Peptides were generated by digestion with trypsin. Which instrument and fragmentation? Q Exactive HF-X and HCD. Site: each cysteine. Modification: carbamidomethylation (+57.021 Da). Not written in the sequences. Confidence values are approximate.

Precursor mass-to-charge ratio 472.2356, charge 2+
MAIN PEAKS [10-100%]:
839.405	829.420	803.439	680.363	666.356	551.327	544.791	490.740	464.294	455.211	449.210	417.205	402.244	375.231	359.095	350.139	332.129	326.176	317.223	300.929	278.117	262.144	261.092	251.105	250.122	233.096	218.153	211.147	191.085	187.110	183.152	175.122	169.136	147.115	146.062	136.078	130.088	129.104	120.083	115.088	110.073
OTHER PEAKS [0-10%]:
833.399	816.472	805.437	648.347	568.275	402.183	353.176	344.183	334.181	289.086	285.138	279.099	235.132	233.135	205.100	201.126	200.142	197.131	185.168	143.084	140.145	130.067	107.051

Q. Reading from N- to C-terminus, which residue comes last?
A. Lysine, symbol K.

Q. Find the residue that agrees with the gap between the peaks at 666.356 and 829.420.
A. The spacing of 163.064 matches tyrosine (Y), whose residue mass is 163.063.

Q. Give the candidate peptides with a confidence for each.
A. NYDSFVAK
Confidence: 99%

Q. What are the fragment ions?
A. a(2) at 250.122; Imm-Y at 136.078; y(6) at 666.356; y(2) at 218.153; y(1)-H2O at 129.104; y(5) at 551.327; y(1) at 147.115; internal-YD-CO at 251.105; Imm-F at 120.083; y(1)-NH3 at 130.088; y(3) at 317.223; internal-DSF at 350.139; internal-DSF-H2O at 332.129; y(7) at 829.420; y(4) at 464.294; b(2) at 278.117; internal-DSFV at 449.210; b(2)-NH3 at 261.092; internal-YD at 279.099; y(2)-H2O at 200.142; y(2)-NH3 at 201.126; internal-SFV at 334.181; y(6)-H2O at 648.347

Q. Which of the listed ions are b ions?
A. b2.